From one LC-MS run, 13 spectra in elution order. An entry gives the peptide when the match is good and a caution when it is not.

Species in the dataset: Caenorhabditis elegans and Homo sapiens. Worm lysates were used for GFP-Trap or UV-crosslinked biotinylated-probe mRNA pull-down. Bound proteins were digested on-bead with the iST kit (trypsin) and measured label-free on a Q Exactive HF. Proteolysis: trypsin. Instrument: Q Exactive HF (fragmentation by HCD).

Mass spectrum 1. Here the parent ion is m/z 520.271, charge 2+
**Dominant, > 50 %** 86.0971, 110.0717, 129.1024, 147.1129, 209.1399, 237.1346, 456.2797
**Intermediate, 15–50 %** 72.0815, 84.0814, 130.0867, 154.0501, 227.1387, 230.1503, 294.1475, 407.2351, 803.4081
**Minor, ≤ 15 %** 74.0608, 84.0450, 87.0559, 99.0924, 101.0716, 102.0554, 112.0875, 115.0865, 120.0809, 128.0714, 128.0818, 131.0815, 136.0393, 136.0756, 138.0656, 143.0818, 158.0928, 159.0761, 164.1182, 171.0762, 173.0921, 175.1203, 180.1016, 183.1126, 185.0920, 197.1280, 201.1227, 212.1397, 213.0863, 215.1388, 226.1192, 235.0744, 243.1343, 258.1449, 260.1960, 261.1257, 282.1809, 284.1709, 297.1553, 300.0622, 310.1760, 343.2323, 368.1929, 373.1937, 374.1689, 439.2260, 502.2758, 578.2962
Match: HVPQAAASMK
Chance of being right: 0.90
Alternative assignments: none in contention
Chemical formula: C44H74N14O13S | Monoisotopic mass: 1038.5280 Da | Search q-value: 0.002 | From protein: D-3-phosphoglycerate dehydrogenase (phdh-1, O17626)
Marked peaks: 72.0815 is V immonium | 84.0450 is Q-NH3 immonium | 84.0814 is K-NH3 immonium | 101.0716 is Q immonium | 110.0717 is H immonium | 129.1024 is y1-H2O | 130.0867 is y1-NH3 | 147.1129 is y1 | 209.1399 is a2 | 237.1346 is b2 | 258.1449 is b5-H2O++ | 261.1257 is y2-NH3 | 294.1475 is b6-NH3++ | 297.1553 is int PQA | 368.1929 is int PQAA | 578.2962 is y6 | 803.4081 is y8

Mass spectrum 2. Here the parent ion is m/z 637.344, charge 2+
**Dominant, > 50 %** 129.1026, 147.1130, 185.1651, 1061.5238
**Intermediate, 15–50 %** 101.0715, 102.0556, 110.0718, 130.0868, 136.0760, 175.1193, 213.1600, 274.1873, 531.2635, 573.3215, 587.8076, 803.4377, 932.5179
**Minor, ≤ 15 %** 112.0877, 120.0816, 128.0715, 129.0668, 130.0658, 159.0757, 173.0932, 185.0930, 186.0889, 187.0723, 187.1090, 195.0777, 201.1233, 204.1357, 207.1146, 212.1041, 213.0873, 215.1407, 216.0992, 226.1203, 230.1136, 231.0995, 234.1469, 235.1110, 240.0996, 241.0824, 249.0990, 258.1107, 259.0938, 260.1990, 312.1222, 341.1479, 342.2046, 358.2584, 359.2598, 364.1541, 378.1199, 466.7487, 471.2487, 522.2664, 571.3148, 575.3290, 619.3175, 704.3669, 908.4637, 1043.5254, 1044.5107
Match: VIEEVERQSGK
Chance of being right: 0.99
Alternative assignments: none in contention
Chemical formula: C53H92N16O20 | Monoisotopic mass: 1272.6674 Da | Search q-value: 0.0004 | From protein: Annexin (nex-3, Q27473)
Marked peaks: 101.0715 is Q immonium | 102.0556 is E immonium | 112.0877 is R-NH3 immonium | 129.1026 is y1-H2O | 130.0868 is y1-NH3 | 147.1130 is y1 | 185.1651 is a2 | 187.1090 is y2-NH3 | 204.1357 is y2 | 213.1600 is b2 | 216.0992 is int QS | 231.0995 is int EE-CO | 241.0824 is int EE-H2O | 259.0938 is int EE | 342.2046 is b3 | 466.7487 is y8++ | 471.2487 is b4 | 522.2664 is y9-H2O++ | 531.2635 is y9++ | 575.3290 is y5 | 587.8076 is y10++ | 704.3669 is y6 | 803.4377 is y7 | 1043.5254 is y9-H2O | 1044.5107 is y9-NH3 | 1061.5238 is y9

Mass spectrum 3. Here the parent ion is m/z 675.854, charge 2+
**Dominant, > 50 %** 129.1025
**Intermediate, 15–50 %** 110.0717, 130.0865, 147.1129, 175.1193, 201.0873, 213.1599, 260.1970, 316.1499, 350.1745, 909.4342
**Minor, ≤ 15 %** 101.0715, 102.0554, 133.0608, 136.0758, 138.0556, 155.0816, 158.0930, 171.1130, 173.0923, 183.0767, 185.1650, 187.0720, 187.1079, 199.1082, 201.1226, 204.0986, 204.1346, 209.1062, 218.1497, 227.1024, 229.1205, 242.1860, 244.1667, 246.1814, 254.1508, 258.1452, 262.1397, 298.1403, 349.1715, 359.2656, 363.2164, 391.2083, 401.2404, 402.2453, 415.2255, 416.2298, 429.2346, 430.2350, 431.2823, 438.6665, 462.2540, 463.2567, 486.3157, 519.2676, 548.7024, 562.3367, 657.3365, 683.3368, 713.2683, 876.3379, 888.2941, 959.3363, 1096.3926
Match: EALKPEYSTNAK
Chance of being right: 0.99
Alternative assignments: none in contention
Chemical formula: C59H95N15O21 | Monoisotopic mass: 1349.6827 Da | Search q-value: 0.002 | From protein: Putative UDP-glucuronosyltransferase ugt-60 (ugt-60, P34317)
Marked peaks: 102.0554 is a1 | 129.1025 is y1-H2O | 130.0865 is y1-NH3 | 136.0758 is Y immonium | 147.1129 is y1 | 173.0923 is a2 | 183.0767 is b2-H2O | 201.0873 is b2 | 201.1226 is y2-NH3 | 218.1497 is y2 | 519.2676 is y9++ | 683.3368 is y6 | 909.4342 is y8

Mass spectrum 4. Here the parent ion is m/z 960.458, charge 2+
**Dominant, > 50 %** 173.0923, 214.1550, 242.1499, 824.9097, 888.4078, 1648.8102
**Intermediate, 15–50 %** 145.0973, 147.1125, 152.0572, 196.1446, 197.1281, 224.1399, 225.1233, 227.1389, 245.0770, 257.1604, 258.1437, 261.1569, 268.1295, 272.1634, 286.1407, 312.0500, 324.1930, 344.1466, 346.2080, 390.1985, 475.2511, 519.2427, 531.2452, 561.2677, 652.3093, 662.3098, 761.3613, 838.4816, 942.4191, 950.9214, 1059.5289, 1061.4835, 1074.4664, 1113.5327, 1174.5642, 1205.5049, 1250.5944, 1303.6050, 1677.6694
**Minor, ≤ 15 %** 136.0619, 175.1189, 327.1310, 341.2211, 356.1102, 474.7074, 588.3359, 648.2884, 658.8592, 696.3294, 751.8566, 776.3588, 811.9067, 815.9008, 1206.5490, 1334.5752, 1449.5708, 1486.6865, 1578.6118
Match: LQQSEQM[+15.9949]VAQLEEENK
Chance of being right: 0.99
Alternative assignments: none in contention
Chemical formula: C78H130N22O32S | Monoisotopic mass: 1918.8942 Da | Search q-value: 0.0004 | From protein: Kinesin light chain (klc-2, P46822)
Marked peaks: 147.1125 is y1 | 214.1550 is a2 | 224.1399 is b2-H2O | 225.1233 is b2-NH3 | 242.1499 is b2 | 261.1569 is y2 | 390.1985 is y3 | 519.2427 is y4 | 648.2884 is y5 | 696.3294 is b6-H2O | 761.3613 is y6 | 942.4191 is b8-H2O | 1059.5289 is y9 | 1206.5490 is y10

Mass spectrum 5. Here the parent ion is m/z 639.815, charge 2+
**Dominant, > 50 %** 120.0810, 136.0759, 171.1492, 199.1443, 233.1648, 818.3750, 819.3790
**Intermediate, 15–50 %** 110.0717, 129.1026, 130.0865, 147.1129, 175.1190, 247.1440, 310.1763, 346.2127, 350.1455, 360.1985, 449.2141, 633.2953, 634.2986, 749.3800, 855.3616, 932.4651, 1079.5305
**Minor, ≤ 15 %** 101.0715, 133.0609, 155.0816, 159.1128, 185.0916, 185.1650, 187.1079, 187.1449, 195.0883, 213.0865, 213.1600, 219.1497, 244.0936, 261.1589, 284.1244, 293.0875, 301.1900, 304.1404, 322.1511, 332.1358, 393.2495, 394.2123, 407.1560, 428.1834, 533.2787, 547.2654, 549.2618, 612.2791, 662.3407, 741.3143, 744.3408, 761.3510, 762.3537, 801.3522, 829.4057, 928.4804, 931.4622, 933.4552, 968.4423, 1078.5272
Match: VSDDLSISDATR
Chance of being right: 0.90
Alternative assignments: none in contention
Chemical formula: C51H87N15O23 | Monoisotopic mass: 1277.6099 Da | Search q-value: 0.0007 | From protein: NAD(P)-binding domain-containing protein (rml-5, Q95XM5)
Marked peaks: 159.1128 is a2 | 175.1190 is y1 | 187.1079 is b2 | 284.1244 is b3-H2O | 549.2618 is y5 | 662.3407 is y6 | 749.3800 is y7

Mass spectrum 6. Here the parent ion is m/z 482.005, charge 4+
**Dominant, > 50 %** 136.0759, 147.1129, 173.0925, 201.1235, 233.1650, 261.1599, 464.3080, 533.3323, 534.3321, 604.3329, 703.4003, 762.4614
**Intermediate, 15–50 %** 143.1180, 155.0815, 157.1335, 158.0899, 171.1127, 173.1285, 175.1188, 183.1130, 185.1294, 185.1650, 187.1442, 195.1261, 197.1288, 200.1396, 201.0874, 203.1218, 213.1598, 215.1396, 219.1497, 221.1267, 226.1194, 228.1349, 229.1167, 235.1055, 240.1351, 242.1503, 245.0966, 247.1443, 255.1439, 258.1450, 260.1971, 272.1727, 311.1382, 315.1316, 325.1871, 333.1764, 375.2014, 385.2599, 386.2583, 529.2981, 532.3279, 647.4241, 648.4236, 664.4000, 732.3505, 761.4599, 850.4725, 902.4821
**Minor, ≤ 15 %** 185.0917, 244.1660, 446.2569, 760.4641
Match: FVQPM[+15.9949]IQISHEITTHK
Chance of being right: 0.60
Alternative assignments: something unlisted [0.40]
Marked peaks: 147.1129 is y1 | 219.1497 is a2 | 247.1443 is b2 | 375.2014 is b3

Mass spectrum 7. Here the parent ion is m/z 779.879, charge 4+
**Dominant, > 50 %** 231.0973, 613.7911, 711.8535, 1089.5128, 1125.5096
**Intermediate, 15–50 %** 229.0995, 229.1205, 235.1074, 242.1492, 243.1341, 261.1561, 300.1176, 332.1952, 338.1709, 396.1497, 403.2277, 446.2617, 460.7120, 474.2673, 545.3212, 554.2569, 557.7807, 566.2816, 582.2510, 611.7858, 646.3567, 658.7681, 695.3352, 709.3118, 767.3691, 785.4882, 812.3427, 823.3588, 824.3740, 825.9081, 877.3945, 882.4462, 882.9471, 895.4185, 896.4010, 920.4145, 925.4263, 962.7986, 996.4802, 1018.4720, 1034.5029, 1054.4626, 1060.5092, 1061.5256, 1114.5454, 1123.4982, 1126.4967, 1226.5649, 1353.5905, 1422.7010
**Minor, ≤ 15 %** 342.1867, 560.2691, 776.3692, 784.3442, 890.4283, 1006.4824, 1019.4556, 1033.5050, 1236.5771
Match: TESVEEHIEAPMIVEPVHAENETAAAAGGK
Chance of being right: 0.99
Alternative assignments: none in contention
Chemical formula: C132H210N36O49S | Monoisotopic mass: 3115.4768 Da | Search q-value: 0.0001 | From protein: Nucleolar protein 16 (CELE_F49E2.5, A0A4V0IJD5)
Marked peaks: 229.0995 is int PM | 229.1205 is y6-NH3++ | 231.0973 is b2 | 243.1341 is int IE | 261.1561 is y3 | 300.1176 is b3-H2O | 332.1952 is y4 | 342.1867 is int PMI | 396.1497 is int EEH | 403.2277 is y5 | 474.2673 is y6 | 554.2569 is b10-H2O++ | 611.7858 is b11++ | 613.7911 is y13++ | 646.3567 is y8 | 711.8535 is y15++ | 767.3691 is y16-H2O++ | 776.3692 is y16++ | 784.3442 is a7 | 812.3427 is b7 | 824.3740 is b22+++ | 825.9081 is y17++ | 882.4462 is y18++ | 882.9471 is y18++ isotope | 925.4263 is b8 | 962.7986 is y28+++ | 996.4802 is y20++ | 1018.4720 is y11 | 1054.4626 is b9 | 1089.5128 is y12 | 1114.5454 is b20++ | 1125.5096 is b10 | 1226.5649 is y13 | 1353.5905 is b12 | 1422.7010 is y15

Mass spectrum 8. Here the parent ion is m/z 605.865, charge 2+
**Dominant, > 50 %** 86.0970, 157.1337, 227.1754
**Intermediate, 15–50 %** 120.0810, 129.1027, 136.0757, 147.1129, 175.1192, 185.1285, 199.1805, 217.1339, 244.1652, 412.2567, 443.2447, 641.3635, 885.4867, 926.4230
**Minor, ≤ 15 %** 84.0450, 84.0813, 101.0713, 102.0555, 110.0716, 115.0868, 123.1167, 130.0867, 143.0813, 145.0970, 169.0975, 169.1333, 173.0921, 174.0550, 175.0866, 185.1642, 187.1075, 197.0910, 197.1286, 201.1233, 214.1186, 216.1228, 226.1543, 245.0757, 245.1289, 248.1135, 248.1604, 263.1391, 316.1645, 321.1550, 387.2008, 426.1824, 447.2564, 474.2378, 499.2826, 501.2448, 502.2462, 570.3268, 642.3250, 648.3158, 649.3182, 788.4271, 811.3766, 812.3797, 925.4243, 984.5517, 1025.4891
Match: ILVPFAASPAPK
Chance of being right: 0.99
Alternative assignments: none in contention
Chemical formula: C59H95N13O14 | Monoisotopic mass: 1209.7121 Da | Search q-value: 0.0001 | From protein: Twitchin (unc-22, Q23551)
Marked peaks: 84.0813 is K-NH3 immonium | 86.0970 is L/I immonium | 115.0868 is int AA-CO | 120.0810 is F immonium | 129.1027 is y1-H2O | 130.0867 is y1-NH3 | 143.0813 is int AA | 147.1129 is y1 | 169.0975 is int PA | 169.1333 is int VP-CO | 197.1286 is int VP | 199.1805 is a2 | 217.1339 is int PF-CO | 226.1543 is y2-H2O | 227.1754 is b2 | 244.1652 is y2 | 245.1289 is int PF | 316.1645 is int PFA | 387.2008 is int PFAA | 412.2567 is y4 | 443.2447 is y9++ | 474.2378 is int PFAAS | 499.2826 is y5 | 570.3268 is y6 | 641.3635 is y7 | 788.4271 is y8 | 885.4867 is y9 | 984.5517 is y10
Probably mixed in: ALVNYFYYR (2+), giving 175.1192 is y1 | 185.1285 is b2 | 501.2448 is y3 | 648.3158 is y4 | 811.3766 is y5 | 925.4243 is y6

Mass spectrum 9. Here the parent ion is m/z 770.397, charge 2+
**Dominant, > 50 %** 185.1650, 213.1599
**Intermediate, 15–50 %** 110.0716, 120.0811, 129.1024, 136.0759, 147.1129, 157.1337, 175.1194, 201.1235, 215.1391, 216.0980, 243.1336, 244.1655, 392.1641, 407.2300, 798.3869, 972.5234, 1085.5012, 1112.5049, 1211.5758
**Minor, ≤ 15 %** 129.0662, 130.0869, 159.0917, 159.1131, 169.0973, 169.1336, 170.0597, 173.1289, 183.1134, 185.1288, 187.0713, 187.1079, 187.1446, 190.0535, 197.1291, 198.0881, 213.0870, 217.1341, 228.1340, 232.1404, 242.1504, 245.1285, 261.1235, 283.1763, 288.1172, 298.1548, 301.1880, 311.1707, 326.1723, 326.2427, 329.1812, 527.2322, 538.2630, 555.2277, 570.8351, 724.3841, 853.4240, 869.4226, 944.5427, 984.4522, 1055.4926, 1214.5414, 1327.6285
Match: LVLETDAPYMYPK
Chance of being right: 0.99
Alternative assignments: none in contention
Chemical formula: C72H110N14O21S | Monoisotopic mass: 1538.7691 Da | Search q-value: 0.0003 | From protein: Deoxyribonuclease TATDN1 (crn-2, G5EG18)
Marked peaks: 129.1024 is y1-H2O | 130.0869 is y1-NH3 | 136.0759 is Y immonium | 147.1129 is y1 | 185.1650 is a2 | 213.1599 is b2 | 244.1655 is y2 | 288.1172 is int TDA | 326.2427 is b3 | 392.1641 is int PYM | 407.2300 is y3 | 555.2277 is int PYMY | 724.3841 is b7-H2O | 798.3869 is y6 | 869.4226 is y7 | 984.4522 is y8 | 1085.5012 is y9 | 1214.5414 is y10 | 1327.6285 is y11

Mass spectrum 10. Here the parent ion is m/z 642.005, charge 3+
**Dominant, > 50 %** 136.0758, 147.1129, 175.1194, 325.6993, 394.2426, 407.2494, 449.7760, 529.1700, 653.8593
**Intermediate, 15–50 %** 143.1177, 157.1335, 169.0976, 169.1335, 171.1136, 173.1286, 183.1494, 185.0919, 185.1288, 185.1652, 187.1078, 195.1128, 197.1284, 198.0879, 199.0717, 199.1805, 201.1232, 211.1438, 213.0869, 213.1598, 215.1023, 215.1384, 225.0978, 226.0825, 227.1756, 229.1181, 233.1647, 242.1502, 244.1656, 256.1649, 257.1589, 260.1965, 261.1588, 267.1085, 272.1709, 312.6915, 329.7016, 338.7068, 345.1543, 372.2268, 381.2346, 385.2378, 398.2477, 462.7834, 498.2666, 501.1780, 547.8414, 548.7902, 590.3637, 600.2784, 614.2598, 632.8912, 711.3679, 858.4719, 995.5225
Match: QNFLDPLTHLQNNELK
Chance of being right: 0.90
Alternative assignments: none in contention
Chemical formula: C85H134N24O27 | Monoisotopic mass: 1922.9850 Da | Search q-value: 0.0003 | From protein: Endophilin-A homolog (unc-57, B1V8A0)
Marked peaks: 147.1129 is y1 | 225.0978 is b2-H2O | 226.0825 is b2-NH3 | 260.1965 is y2 | 498.2666 is y8++ | 548.7902 is y9++ | 600.2784 is b5-H2O | 653.8593 is y11++ | 711.3679 is b12++ | 858.4719 is y7 | 995.5225 is y8

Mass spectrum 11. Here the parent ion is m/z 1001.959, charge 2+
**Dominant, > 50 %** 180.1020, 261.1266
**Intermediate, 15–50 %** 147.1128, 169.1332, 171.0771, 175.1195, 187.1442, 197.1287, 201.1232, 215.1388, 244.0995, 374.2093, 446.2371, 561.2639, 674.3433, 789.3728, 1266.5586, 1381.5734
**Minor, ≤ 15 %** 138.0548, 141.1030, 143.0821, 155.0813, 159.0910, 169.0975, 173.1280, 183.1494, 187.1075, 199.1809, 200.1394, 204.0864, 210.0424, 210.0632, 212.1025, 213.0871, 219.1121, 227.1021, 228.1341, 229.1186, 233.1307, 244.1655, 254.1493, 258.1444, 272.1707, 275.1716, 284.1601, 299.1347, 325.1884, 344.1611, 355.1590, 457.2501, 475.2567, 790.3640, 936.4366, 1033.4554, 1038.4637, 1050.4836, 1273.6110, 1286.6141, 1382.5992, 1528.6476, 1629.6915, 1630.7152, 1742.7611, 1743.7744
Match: LM[+15.9949]LTFDSENFDIDGNQK
Chance of being right: 0.99
Alternative assignments: none in contention
Chemical formula: C86H131N21O32S | Monoisotopic mass: 2001.8990 Da | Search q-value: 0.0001 | From protein: Cubilin homolog (cubn-1, Q20911)
Marked peaks: 147.1128 is y1 | 197.1287 is b2-CH4SO | 233.1307 is a2 | 258.1444 is y2-NH3 | 261.1266 is b2 | 275.1716 is y2 | 374.2093 is b3 | 446.2371 is y4 | 457.2501 is b4-H2O | 475.2567 is b4 | 561.2639 is y5 | 674.3433 is y6 | 789.3728 is y7 | 936.4366 is y8 | 1033.4554 is y9-NH3 | 1050.4836 is y9 | 1266.5586 is y11 | 1381.5734 is y12 | 1528.6476 is y13 | 1629.6915 is y14 | 1742.7611 is y15 | 1743.7744 is y15 isotope

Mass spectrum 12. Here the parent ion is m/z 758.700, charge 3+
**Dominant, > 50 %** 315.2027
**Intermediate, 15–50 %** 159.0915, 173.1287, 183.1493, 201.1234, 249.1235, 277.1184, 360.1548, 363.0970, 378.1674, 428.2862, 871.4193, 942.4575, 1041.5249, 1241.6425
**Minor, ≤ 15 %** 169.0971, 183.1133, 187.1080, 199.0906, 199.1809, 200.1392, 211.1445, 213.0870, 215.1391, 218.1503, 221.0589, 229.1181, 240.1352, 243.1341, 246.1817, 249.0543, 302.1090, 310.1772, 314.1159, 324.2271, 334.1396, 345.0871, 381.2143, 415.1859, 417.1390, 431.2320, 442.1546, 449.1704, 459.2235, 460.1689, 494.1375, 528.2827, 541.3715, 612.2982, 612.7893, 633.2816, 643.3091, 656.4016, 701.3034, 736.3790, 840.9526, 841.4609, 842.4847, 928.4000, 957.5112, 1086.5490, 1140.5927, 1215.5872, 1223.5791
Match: IDGESAQTGSLEEDWDLLPAK
Chance of being right: 0.99
Alternative assignments: none in contention
Chemical formula: C98H152N24O38 | Monoisotopic mass: 2273.0699 Da | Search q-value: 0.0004 | From protein: Calreticulin (crt-1, P27798)
Marked peaks: 159.0915 is W immonium | 200.1392 is y2-H2O | 201.1234 is a2 | 218.1503 is y2 | 229.1181 is b2 | 315.2027 is y3 | 324.2271 is int LLP | 415.1859 is b4 | 417.1390 is int DWD | 428.2862 is y4 | 528.2827 is int WDLL | 541.3715 is y5 | 656.4016 is y6 | 701.3034 is b7 | 842.4847 is y7 | 928.4000 is b10-H2O | 957.5112 is y8 | 1086.5490 is y9 | 1215.5872 is y10

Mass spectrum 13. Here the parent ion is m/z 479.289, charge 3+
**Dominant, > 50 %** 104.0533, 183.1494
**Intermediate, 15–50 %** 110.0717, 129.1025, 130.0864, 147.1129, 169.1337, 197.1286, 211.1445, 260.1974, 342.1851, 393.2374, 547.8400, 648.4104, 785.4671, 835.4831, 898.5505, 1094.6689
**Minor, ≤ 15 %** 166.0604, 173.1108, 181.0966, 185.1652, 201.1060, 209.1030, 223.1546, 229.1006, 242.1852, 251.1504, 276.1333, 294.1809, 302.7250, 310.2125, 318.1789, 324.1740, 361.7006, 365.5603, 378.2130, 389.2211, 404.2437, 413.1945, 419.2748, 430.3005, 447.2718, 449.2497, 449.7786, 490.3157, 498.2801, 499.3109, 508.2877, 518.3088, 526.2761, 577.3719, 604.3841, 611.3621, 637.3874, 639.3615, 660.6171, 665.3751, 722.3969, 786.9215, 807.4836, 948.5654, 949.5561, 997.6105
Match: MPIPVIHAFGILK
Chance of being right: 0.99
Alternative assignments: none in contention
Chemical formula: C70H114N16O14S | Monoisotopic mass: 1434.8421 Da | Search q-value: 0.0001 | From protein: Probable fumarate hydratase, mitochondrial (fum-1, O17214)
Marked peaks: 104.0533 is M immonium | 110.0717 is H immonium | 129.1025 is y1-H2O | 130.0864 is y1-NH3 | 147.1129 is y1 | 169.1337 is int PV-CO | 183.1494 is int PI-CO | 197.1286 is int PV | 201.1060 is a2 | 209.1030 is int HA | 211.1445 is int PI | 223.1546 is int IH-CO | 229.1006 is b2 | 242.1852 is y2-H2O | 251.1504 is int IH | 260.1974 is y2 | 276.1333 is int AFG | 310.2125 is int IPV | 318.1789 is int FGI | 324.1740 is b3-H2O | 342.1851 is b3 | 365.5603 is y10+++ | 389.2211 is int AFGI | 393.2374 is y7++ | 413.1945 is int HAFG | 430.3005 is y4 | 447.2718 is int PVIH | 449.7786 is y8++ | 499.3109 is y9++ | 518.3088 is int PVIHA | 547.8400 is y10++ | 577.3719 is y5 | 604.3841 is y11++ | 648.4104 is y6 | 665.3751 is int PVIHAF | 785.4671 is y7 | 898.5505 is y8 | 997.6105 is y9 | 1094.6689 is y10